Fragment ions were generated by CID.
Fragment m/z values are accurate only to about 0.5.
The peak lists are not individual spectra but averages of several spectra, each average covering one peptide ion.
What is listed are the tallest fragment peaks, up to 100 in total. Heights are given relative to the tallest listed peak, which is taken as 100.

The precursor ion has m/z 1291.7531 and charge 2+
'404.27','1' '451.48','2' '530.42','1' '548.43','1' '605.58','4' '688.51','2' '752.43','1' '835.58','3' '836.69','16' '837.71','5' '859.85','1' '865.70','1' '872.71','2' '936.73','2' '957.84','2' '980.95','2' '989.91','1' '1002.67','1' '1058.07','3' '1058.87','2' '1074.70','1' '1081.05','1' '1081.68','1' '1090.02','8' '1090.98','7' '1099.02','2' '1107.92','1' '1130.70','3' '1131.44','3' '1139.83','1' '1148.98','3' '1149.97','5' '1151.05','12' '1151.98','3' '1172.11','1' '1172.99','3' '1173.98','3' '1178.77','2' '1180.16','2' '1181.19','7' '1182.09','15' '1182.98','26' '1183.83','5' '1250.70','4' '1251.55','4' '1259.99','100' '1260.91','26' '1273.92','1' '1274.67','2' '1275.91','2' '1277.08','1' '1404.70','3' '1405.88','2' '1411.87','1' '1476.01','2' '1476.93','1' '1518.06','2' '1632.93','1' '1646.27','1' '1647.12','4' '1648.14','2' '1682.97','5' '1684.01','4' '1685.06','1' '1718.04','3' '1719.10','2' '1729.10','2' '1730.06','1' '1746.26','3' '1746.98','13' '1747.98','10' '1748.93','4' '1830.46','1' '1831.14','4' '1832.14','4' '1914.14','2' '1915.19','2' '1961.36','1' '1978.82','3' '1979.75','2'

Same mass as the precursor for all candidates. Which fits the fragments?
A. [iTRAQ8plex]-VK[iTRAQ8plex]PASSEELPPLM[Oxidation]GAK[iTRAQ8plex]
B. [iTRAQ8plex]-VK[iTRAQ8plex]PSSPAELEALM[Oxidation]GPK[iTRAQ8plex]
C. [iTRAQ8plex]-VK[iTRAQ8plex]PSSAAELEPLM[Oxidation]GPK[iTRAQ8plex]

B fits best. In terms of matched b and y ions, the counts are 12 for A, 21 for B and 17 for C.

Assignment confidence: 0.99
Annotated peaks: 548.43 y2, 605.58 y3, 836.69 b2, 837.71 b2 M+1, 936.73 y6, 1476.01 y11, 1476.93 y11 M+1, 1647.12 b10, 1648.14 b10 M+1, 1718.04 b11, 1719.10 b11 M+1, 1746.98 y14, 1747.98 y14 M+1, 1831.14 b12, 1832.14 b12 M+1